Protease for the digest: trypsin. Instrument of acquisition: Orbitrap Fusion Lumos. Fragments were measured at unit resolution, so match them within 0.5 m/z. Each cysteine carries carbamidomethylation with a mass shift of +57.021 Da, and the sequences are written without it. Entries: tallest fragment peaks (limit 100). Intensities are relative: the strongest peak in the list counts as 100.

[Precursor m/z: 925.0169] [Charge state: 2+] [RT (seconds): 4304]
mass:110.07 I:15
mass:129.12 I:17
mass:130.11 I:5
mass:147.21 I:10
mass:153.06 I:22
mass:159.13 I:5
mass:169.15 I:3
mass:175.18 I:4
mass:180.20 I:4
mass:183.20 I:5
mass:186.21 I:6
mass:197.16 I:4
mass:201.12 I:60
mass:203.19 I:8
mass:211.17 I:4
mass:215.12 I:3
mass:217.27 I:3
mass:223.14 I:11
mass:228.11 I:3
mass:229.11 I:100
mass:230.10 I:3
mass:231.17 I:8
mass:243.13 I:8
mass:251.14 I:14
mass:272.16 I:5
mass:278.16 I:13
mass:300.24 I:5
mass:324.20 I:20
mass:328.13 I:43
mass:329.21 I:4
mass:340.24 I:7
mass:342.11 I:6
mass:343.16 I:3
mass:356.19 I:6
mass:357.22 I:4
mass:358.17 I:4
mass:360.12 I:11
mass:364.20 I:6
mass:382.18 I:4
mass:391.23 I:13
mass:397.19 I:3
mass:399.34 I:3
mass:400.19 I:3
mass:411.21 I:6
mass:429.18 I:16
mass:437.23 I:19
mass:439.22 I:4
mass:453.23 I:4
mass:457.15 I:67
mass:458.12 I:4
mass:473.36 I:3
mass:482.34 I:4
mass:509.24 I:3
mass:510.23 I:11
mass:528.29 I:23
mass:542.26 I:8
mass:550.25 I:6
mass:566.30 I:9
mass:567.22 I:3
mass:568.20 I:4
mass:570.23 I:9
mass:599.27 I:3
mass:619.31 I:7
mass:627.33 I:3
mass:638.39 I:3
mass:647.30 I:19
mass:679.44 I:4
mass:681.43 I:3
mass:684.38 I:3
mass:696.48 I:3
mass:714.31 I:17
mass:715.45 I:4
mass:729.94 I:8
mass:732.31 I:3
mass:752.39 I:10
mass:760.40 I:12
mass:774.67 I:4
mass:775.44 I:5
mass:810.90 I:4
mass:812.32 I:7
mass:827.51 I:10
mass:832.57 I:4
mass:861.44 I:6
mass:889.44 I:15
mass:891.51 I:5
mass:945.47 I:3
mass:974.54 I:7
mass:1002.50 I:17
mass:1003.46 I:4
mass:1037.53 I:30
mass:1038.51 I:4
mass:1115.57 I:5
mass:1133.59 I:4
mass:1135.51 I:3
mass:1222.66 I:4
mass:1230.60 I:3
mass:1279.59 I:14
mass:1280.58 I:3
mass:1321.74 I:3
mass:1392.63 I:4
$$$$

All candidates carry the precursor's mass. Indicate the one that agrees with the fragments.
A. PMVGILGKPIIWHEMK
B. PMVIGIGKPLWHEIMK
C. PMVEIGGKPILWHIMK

The peptide is PMVEIGGKPILWHIMK (C). Matching b and y ions: 6 for A, 7 for B and 23 for C.

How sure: 0.99
Fragment annotation: 110.07 = H immonium, 129.12 = y1-H2O, 147.21 = y1, 159.13 = W immonium, 201.12 = a2, 211.17 = b2-H2O, 229.11 = b2, 278.16 = y2, 300.24 = a3, 328.13 = b3, 391.23 = y3, 429.18 = a4, 439.22 = b4-H2O, 457.15 = b4, 458.12 = b4+i, 510.23 = y4-H2O, 528.29 = y4, 542.26 = a5, 570.23 = b5, 599.27 = a6, 627.33 = b6, 684.38 = b7, 714.31 = y5, 715.45 = y5+i, 752.39 = y13-H2O^2, 810.90 = y14^2, 812.32 = b8, 827.51 = y6, 891.51 = b9-H2O, 1037.53 = y8, 1038.51 = y8+i, 1222.66 = y10, 1279.59 = y11, 1280.58 = y11+i, 1321.74 = b12